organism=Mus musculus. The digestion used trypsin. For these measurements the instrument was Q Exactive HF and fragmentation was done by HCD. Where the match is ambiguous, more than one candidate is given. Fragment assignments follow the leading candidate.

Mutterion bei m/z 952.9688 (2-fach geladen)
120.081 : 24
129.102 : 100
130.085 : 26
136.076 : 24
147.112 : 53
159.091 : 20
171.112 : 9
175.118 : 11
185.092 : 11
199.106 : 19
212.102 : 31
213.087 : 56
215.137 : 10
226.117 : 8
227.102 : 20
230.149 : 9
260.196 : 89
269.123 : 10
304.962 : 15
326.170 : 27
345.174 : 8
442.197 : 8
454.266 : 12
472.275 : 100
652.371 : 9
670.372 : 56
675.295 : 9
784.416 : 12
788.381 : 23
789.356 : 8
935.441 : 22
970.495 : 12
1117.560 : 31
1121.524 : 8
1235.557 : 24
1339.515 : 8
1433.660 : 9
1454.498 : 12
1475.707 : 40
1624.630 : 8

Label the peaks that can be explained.
y1+ +K = 147.112, y2+ +I = 260.196, y4+ +PD = 472.275, y6+ +PT = 670.372, y7+ +N = 784.416, y8+ +W = 970.495, y9+ +F = 1117.560, b2+ +KT = 230.149, b3+ +D = 345.174, b6+ +NSE = 675.295, b7+ +I = 788.381, b8+ +F = 935.441, b9+ +W = 1121.524, b10+ +N = 1235.557, b12+ +PT = 1433.660, y1-H2O+ = 129.102, y1-NH3+ = 130.085, y4-H2O+ = 454.266, y6-H2O+ = 652.371, b4-NH3+ = 442.197, int(PT-CO) = 171.112, int(PD-CO) = 185.092, int(PT) = 199.106, int(NP) = 212.102, int(PD) = 213.087, int(PDI) = 326.170, imm(F) = 120.081, imm(W) = 159.091

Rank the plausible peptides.
KTDNSEIFWNPTPDIK
Estimated confidence: 0.99